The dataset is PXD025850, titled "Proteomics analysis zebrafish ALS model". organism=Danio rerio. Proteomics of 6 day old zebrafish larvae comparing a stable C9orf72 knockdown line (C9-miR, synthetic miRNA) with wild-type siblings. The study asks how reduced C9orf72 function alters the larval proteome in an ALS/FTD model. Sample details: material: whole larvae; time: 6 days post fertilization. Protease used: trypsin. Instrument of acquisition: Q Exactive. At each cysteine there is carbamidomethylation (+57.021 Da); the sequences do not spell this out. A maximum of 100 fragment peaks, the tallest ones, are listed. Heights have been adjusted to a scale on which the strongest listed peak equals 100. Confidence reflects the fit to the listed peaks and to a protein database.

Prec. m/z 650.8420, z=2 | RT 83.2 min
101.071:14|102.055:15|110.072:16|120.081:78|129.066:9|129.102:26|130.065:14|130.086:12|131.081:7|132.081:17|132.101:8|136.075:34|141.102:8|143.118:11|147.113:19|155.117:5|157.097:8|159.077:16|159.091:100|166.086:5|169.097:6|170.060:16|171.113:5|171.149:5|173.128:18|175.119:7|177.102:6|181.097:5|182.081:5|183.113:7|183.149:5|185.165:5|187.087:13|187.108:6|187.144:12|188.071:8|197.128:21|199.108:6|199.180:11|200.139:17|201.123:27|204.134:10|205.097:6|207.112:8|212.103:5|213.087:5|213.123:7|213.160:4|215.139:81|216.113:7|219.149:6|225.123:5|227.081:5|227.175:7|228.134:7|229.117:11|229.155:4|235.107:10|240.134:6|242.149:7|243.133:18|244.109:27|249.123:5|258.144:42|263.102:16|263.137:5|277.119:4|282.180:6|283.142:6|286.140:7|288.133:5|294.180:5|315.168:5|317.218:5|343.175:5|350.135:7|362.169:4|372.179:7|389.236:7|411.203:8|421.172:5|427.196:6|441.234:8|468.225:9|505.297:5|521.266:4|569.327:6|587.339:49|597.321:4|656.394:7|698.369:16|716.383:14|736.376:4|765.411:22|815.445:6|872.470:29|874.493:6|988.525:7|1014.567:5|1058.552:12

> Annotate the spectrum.
147.113: y1 +K; 389.236: y3 +LE; 587.339: y5 +PT; 716.383: y6 +E; 815.445: y7 +V; 872.470: y8 +G; 1058.552: y9 +W; 243.133: b2 +EI; 129.102: y1-H2O; 130.086: y1-NH3; 258.144: y2-H2O; 569.327: y5-H2O; 698.369: y6-H2O; 521.266: y9-NH3^2; 225.123: b2-H2O; 411.203: b3-H2O; 468.225: b4-H2O; 102.055: a1; 215.139: a2; 286.140: internal GVE; 343.175: internal WGV; 441.234: internal EPTL; 159.091: Imm-W

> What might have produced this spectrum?
EIWGVEPTLEK
Confidence: 99%

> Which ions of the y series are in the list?
y1, y3, y5, y6, y7, y8 and y9.